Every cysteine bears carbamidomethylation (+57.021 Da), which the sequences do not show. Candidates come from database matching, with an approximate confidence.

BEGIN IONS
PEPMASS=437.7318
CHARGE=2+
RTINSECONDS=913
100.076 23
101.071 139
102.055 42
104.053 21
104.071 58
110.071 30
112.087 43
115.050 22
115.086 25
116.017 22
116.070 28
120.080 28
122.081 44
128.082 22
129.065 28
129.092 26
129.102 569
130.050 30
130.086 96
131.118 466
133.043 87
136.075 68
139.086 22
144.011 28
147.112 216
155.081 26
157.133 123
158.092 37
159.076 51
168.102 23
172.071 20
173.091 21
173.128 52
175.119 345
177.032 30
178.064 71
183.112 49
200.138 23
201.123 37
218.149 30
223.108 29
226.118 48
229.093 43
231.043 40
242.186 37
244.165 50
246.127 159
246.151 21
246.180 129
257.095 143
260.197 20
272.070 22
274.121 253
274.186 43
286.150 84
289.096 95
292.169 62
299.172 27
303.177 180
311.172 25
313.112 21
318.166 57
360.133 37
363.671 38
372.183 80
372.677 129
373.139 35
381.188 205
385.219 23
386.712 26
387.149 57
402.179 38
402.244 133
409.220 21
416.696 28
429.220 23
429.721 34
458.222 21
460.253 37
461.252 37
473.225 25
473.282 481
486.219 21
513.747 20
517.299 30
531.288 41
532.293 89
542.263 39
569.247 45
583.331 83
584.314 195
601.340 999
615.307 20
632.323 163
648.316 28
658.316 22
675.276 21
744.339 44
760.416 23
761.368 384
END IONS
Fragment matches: 101.071 (Imm-Q), 112.087 (Imm-R-NH3), 133.043 (Imm-C(cam)), 158.092 (y1-NH3), 175.119 (y1), 246.127 (a2), 274.121 (b2), 286.150 (y2-NH3), 289.096 (int CQ), 299.172 (int QAV), 303.177 (y2), 360.133 (int CQA), 372.677 (y6-NH3^2), 381.188 (y6^2), 385.219 (y3-NH3), 402.179 (b3), 402.244 (y3), 429.220 (parent-NH3^2), 473.282 (y4), 584.314 (y5-NH3), 601.340 (y5), 744.339 (y6-NH3), 761.368 (y6)
Best match: LCQAVQR (0.99)
Elemental formula: C35H63N13O11S | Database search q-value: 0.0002 | Protein match: 3'(2'),5'-bisphosphate nucleotidase (AXG93_4697s1090, A0A176VPY3) | Organism: Marchantia polymorpha | Measured neutral mass: 873.449 Da | Residues whose order the peaks leave open: none

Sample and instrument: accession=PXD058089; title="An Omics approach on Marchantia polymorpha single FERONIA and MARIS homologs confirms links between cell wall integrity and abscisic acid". Taxon: Marchantia polymorpha. The sample: run type: fraction series; material: thallus with rhizoids; pooled conditions: Tak-1, Tak-2, Mpfer-1, Mpmri-1; extract: strong cation exchange fractionation; fraction: SCX fraction 6. Peptides were generated by digestion with trypsin. Instrument: Q Exactive Plus, HCD.